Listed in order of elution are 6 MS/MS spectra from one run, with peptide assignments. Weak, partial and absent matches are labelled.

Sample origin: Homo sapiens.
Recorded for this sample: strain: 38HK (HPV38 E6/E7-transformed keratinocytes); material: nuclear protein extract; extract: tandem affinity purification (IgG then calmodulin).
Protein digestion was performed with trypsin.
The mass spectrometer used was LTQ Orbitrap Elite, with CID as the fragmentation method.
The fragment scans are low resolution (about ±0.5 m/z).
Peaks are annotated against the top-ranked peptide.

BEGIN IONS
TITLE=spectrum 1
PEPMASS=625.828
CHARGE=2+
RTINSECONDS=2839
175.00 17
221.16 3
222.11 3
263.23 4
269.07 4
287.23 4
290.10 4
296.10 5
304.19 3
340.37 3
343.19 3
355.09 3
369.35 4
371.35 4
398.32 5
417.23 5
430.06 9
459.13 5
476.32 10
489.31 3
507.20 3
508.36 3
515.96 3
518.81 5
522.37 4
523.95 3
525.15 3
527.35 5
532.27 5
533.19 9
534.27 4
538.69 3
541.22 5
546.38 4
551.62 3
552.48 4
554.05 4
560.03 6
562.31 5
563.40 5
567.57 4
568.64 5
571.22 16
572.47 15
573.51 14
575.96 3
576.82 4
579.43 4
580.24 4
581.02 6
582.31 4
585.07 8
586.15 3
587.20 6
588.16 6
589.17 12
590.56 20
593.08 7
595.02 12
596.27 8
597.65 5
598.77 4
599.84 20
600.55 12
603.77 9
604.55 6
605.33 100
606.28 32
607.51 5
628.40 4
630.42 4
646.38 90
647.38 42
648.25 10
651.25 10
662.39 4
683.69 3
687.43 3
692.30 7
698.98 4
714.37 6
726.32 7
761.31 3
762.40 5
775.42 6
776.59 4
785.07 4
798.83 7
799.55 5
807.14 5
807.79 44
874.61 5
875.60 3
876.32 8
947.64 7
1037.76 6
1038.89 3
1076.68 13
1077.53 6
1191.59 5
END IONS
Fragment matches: y1 +R = 175.00; y2 +E = 304.19; y4 +TA = 476.32; y5 +L = 589.17; y6 +G = 646.38; y7 +D = 761.31; y8 +L = 874.61; b4 = 605.33; b5 +G = 662.39; b6 +L = 775.42; b7 +T = 876.32; b8 +A = 947.64; b9 +E = 1076.68; y5-H2O = 571.22; y5-NH3 = 572.47; y6-H2O = 628.40; b4 13C = 606.28; y6 13C = 647.38; y8 13C = 875.60; b9 13C = 1077.53
Plausible peptides: {"[+57.0215]-RYLDGLTAER": "80%", "something unlisted": "20%"}

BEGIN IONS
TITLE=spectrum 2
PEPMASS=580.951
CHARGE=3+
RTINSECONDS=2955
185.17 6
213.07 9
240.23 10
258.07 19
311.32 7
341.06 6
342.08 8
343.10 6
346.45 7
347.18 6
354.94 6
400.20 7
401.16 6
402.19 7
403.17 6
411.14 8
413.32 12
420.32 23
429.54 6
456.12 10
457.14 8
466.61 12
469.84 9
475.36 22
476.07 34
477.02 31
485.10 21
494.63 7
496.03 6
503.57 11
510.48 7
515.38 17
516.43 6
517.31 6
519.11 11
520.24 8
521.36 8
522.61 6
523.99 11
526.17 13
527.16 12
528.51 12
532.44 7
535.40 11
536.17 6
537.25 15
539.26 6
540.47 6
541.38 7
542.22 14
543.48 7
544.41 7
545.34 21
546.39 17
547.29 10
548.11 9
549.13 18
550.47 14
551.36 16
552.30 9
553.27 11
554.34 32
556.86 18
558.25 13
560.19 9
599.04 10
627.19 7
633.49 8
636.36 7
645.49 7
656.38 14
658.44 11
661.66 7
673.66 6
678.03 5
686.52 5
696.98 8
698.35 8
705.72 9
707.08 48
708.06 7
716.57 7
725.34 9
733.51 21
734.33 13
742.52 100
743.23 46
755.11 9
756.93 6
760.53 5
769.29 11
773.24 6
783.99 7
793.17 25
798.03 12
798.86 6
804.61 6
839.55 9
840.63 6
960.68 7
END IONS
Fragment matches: y3 +HTR = 413.32; y4 +L = 526.17; y7 +PDT = 839.55; y7^2 = 420.32; y8^2 +E = 485.10; y9^2 +D = 542.22; y10^2 +L = 599.04; y12^2 +TD = 707.08; y14^2 +TA = 793.17; b2 +[+57.0215]-VT = 258.07; b5 +ATD = 545.34; b6 +L = 658.44; b7 +D = 773.24; b2-H2O = 240.23; b13^2 or y13-H2O^2 = 733.51; y6 or y13^2 = 742.52; y7 13C = 840.63
Plausible peptides: {"[+57.0215]-VTATDLDEPDTLHTR": "85%", "something unlisted": "15%"}
Cleavages seen: 9 of 14; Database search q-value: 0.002; Protein's organism: Homo sapiens

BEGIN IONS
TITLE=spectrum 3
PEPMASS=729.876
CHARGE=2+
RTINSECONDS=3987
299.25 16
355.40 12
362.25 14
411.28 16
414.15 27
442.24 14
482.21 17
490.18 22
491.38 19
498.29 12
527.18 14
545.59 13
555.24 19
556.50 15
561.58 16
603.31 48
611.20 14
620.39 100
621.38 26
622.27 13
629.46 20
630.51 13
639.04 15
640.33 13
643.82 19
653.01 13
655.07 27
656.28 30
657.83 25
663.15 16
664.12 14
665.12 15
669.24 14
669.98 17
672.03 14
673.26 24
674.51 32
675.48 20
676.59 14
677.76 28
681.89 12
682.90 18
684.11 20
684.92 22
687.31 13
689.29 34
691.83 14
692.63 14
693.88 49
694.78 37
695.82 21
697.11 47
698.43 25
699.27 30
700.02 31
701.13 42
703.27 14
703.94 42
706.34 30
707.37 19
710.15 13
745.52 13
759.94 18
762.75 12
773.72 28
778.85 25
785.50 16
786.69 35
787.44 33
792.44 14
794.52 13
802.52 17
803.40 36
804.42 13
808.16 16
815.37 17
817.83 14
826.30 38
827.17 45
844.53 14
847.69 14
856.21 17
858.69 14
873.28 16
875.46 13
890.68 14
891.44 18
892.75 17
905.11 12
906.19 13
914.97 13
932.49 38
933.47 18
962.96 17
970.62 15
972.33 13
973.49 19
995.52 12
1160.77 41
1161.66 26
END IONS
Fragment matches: y3 +QSK = 362.25; y4 +Q = 490.18; y5 +L = 603.31; y6 +A = 674.51; y7 +E = 803.40; y8 +E = 932.49; b2 +[+57.0215]-LQ = 299.25; b3 +D = 414.15; b4 +L = 527.18; b5 +E = 656.28; y7 13C = 804.42; y8 13C = 933.47
Plausible peptides: {"[+57.0215]-LQDLEEALQQSK": "55%", "something unlisted": "45%"}

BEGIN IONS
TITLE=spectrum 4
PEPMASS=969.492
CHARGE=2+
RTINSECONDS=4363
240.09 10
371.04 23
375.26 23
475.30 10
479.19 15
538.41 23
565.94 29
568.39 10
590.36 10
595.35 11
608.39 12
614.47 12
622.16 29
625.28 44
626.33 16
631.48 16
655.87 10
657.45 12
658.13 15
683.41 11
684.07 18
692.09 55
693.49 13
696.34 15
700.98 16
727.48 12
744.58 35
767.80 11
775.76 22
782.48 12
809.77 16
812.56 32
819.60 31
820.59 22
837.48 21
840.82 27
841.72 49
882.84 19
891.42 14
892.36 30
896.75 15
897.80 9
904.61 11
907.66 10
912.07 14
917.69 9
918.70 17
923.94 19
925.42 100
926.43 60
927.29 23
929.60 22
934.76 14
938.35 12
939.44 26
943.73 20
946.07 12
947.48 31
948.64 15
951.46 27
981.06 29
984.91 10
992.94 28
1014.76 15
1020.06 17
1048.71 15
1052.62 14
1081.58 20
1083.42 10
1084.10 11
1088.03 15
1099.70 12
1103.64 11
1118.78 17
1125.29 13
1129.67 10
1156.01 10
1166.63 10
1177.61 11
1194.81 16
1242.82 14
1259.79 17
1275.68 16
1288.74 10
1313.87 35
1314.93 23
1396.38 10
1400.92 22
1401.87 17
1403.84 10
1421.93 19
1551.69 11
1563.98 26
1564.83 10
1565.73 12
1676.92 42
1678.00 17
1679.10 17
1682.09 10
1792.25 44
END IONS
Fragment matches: y3 +LDK = 375.26; y4 +Y = 538.41; y5 +S = 625.28; y7 +LA = 809.77; y10 +NDR = 1194.81; y12 +NL = 1421.93; y13^2 +Q = 775.76; b5 = 631.48; b6 +L = 744.58; b9 +NDR = 1129.67; b10 +L = 1242.82; b11 +A = 1313.87; b12 +S = 1400.92; b13 +Y = 1563.98; b14 +L = 1676.92; b15 +D = 1792.25; y5-NH3 = 608.39; b5-NH3 = 614.47; b6-NH3 = 727.48; y5 13C = 626.33; b11 13C = 1314.93; b12 13C = 1401.87; b13 13C = 1564.83; b14 13C = 1678.00
Plausible peptides: {"[+43.0058]-ITMQNLNDRLASYLDK": "40%", "[+43.0058]-LTMQNLNDRLASYLDK": "40%", "something unlisted": "20%"}
These differ only by I and L, which have the same mass.

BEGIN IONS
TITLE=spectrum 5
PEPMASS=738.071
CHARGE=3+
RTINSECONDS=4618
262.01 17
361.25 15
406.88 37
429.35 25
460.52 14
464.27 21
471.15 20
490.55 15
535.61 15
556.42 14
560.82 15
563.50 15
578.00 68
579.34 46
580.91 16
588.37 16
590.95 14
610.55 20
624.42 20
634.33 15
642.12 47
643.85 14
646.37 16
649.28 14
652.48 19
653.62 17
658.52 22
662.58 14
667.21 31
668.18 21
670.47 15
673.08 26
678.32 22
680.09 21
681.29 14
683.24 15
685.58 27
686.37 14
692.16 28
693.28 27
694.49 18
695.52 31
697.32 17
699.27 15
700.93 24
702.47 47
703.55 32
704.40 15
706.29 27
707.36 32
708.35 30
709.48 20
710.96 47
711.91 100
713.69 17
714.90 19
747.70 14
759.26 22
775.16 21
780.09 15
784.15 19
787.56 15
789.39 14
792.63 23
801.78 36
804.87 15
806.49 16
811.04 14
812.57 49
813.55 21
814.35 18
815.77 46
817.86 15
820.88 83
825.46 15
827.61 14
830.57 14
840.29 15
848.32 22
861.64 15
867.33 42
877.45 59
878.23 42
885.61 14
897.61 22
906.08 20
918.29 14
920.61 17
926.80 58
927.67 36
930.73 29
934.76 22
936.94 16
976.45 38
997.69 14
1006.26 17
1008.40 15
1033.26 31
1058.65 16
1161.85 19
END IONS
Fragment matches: y7 = 812.57; y7^2 = 406.88; y11^2 = 578.00; y12^2 +K = 642.12; y15^2 +DEI = 820.88; y16^2 +L = 877.45; y17^2 +V = 926.80; y18^2 +V = 976.45; b2 +[+57.0215]-FG = 262.01; b3 +V = 361.25; b9 = 1058.65; b13^2 = 700.93; b17^2 = 934.76; y7 13C = 813.55
Plausible peptides: {"[+57.0215]-FGVVLDEIKPSSAPELQAVR": "55%", "something unlisted": "45%"}

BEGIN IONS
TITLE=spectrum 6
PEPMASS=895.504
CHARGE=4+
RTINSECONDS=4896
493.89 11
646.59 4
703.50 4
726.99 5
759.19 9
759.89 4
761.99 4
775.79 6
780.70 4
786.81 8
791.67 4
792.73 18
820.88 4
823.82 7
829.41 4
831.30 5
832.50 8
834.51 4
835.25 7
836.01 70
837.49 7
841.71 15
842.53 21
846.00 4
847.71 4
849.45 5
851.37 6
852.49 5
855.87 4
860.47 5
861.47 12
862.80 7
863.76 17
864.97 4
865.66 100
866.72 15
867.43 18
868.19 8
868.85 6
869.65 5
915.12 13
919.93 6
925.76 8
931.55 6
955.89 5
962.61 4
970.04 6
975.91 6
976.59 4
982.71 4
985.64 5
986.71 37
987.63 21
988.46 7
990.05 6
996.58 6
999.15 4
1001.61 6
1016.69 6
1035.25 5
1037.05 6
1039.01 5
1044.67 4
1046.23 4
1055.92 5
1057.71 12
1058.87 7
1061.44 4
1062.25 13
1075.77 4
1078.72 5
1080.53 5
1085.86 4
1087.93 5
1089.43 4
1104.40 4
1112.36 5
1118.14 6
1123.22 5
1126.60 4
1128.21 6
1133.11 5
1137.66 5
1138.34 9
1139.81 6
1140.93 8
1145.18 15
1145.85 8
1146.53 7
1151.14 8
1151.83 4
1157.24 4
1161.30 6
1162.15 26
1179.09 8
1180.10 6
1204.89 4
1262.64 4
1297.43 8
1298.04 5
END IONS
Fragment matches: y9 = 986.71; y9^2 = 493.89; y10 +A = 1057.71; b18^2 = 867.43; b23^3 = 759.19; b24^3 +T = 792.73; b25^3 +F = 841.71; b34^3 = 1145.18; y10 13C = 1058.87
Plausible peptides: {"IGGIGTVPVGRVETGVLKPGM[+57.0215]VVTFAPVNVTTEVK": "45%", "[+57.0215]-IGGIGTVPVGRVETGVLKPGMVVTFAPVNVTTEVK": "20%", "IGGIGTVPVGRVETGVLK[+57.0215]PGMVVTFAPVNVTTEVK": "5%", "something unlisted": "30%"}
The fragments leave the site open.